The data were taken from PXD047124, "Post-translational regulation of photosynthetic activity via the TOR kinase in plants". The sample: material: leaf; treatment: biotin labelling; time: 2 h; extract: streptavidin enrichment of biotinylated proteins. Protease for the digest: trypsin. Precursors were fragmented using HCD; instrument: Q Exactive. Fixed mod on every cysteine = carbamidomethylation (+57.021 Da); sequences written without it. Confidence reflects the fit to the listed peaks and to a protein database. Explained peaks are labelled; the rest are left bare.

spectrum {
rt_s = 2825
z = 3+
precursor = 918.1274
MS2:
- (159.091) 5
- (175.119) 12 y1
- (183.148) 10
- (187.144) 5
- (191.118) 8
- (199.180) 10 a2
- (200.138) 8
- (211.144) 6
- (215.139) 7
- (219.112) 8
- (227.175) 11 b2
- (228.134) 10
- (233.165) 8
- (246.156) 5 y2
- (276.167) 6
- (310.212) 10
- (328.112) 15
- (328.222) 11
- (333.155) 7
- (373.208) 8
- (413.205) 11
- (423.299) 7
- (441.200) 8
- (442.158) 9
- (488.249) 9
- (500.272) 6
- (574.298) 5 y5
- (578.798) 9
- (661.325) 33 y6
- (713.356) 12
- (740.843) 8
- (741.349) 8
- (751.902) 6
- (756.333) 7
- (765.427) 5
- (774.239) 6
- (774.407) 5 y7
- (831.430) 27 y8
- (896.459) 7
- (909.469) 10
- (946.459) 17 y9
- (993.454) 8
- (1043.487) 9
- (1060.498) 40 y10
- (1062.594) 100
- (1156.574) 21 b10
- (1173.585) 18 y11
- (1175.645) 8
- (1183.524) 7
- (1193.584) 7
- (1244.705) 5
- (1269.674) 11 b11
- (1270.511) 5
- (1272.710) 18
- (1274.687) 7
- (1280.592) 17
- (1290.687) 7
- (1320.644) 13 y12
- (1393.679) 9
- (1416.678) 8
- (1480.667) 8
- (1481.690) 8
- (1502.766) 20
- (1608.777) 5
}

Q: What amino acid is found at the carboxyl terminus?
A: Arginine (R).

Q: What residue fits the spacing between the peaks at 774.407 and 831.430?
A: The separation is 57.023, consistent with glycine (G) at residue mass 57.021.

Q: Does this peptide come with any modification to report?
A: No, none to report.

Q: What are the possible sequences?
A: LLQSQTNLEELYFINDGISQEAAR
Reliability: confident

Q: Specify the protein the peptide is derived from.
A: RAN GTPase-activating protein 2 (RanGAP2, A5JGX6), residues 237 to 260.

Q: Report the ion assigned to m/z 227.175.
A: m/z 227.175: b2, the first 2 residues (LL), charge 1+.

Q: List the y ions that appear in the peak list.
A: y1, y2, y5, y6, y7, y8, y9, y10, y11 and y12.

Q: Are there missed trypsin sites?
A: No, none.